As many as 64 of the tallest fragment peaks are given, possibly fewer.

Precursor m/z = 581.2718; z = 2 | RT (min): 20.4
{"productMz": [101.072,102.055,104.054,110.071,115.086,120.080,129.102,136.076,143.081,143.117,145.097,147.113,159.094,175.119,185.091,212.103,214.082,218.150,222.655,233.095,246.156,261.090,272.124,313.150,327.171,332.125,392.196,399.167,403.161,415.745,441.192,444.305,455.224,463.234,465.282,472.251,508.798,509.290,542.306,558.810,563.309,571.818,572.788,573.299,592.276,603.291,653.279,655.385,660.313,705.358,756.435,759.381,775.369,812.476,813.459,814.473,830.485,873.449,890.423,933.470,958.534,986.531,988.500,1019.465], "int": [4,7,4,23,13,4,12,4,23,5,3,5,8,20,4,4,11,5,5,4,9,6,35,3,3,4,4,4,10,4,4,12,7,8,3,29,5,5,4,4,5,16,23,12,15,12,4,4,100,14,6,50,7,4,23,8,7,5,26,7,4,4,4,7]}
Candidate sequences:
* AAEMVGMPEAR: 0.99
PTMs: none | Calculated monoisotopic mass: 1160.5318 Da | Bonds covered: 8 of 10 | Taxon: Akkermansia muciniphila | Residues whose order the peaks leave open: P8-E9
Peak assignments:
y6: 660.313
y7: 759.381
b3: 272.124
y4: 472.251
y8: 890.423
b2: 143.081
y1: 175.119
a2: 115.086
y5: 603.291
b4: 403.161
y2: 246.156
y4-17: 455.224
y9: 1019.465
immonium E: 102.055
int. EM: 261.090
immonium M: 104.054
int. EM-28: 233.095
int. AEM: 332.125

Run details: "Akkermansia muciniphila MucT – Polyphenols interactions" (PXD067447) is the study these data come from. Source species: Akkermansia muciniphila ATCC BAA-835. Experimental condition: strain: MucT (ATCC BAA-835); material: cells; medium: basal medium; treatment: vehicle control; time: 21 h. Proteolysis: trypsin. The spectra come from Orbitrap Exploris 480, and fragmentation was by HCD.